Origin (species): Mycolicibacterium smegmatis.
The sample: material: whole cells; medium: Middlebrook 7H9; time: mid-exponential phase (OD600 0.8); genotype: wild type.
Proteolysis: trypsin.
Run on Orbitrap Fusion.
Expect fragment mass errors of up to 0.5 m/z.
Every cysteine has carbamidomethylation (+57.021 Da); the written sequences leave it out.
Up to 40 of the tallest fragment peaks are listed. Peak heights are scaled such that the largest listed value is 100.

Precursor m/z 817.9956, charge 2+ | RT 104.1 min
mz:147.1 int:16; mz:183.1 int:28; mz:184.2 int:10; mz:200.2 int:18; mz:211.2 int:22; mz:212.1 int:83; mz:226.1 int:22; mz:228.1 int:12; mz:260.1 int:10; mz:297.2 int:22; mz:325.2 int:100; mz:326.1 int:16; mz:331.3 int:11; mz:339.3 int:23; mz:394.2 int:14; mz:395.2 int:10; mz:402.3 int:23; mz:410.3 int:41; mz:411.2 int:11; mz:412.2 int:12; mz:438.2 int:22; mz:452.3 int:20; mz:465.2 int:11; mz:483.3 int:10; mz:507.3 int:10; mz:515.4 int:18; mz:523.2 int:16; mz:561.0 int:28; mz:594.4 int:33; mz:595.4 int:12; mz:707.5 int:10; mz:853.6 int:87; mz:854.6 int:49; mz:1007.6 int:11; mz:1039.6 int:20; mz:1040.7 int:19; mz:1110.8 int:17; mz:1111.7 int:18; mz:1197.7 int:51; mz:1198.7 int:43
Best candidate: LPNISASVPQLLAAIK (confidence 0.99)
Molecular formula: C75H131N19O21; Precursor mass error: -0.0 ppm; Intensity explained: 59%; From protein: Isocitrate dehydrogenase [NADP] (MSMEG_1654, A0QSZ3); Species: Mycolicibacterium smegmatis
Peaks accounted for: y1 at 147.1, a2 at 183.1, b2 at 211.2, y2 at 260.1, a3 at 297.2, b3 at 325.2, y3 at 331.3, y4 at 402.3, a4 at 410.3, b4 at 438.2, b5-H2O at 507.3, y5 at 515.4, y8 at 853.6, y8 isotope at 854.6, b10 at 1007.6, y10 at 1039.6, y11 at 1110.8, y12 at 1197.7, y12 isotope at 1198.7